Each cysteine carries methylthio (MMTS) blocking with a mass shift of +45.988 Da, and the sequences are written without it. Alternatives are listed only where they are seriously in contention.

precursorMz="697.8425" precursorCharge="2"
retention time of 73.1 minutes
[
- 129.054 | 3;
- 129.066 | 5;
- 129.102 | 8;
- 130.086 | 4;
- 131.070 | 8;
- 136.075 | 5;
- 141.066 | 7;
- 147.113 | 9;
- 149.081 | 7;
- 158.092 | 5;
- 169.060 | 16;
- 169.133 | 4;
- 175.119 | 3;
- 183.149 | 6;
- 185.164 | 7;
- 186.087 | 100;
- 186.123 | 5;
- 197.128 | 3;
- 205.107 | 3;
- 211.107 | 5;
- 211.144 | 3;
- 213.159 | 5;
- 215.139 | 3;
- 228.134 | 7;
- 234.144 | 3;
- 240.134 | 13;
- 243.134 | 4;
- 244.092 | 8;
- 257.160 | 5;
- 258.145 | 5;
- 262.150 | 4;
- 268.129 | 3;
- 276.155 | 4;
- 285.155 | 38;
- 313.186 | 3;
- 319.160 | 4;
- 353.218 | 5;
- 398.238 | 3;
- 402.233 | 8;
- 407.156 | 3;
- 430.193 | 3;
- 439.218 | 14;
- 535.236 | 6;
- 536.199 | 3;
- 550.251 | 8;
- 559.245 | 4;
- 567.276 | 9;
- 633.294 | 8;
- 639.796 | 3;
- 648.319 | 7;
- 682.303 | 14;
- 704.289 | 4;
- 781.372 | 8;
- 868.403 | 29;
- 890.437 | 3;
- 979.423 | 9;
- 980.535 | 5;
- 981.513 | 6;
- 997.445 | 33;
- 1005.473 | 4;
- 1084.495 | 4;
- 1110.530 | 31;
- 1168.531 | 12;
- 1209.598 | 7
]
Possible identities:
#1 ANVLESVDQYEK | 99%
Elemental formula: C60H95N15O23
Precursor mass error: -1.5 ppm
Backbone bonds with an ion: 10 of 11
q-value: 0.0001
Protein: Methyltransferase (AXG93_3005s1130, A0A176WLD1)
Position in protein: 17-28
Neutral mass: 1393.670 Da
Fragment matches:
129.10	y1-H2O
130.09	y1-NH3
136.08	imm Y
147.11	y1
158.09	a2
169.06	b2-NH3
185.16	internal VL-CO
186.09	b2
213.16	internal VL
215.14	internal LE-CO
243.13	internal LE
244.09	internal DQ
257.16	a3
258.15	y2-H2O
268.13	b3-NH3
276.16	y2
285.16	b3
398.24	b4
407.16	internal DQY
430.19	internal SVDQ
439.22	y3
536.20	internal DQYE
550.25	y4-NH3
567.28	y4
682.30	y5
781.37	y6
868.40	y7
997.45	y8
1110.53	y9
1209.60	y10

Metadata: The sample under study is from Marchantia polymorpha. The digesting enzyme was trypsin. Spectra were recorded on Orbitrap Exploris 480 using HCD fragmentation.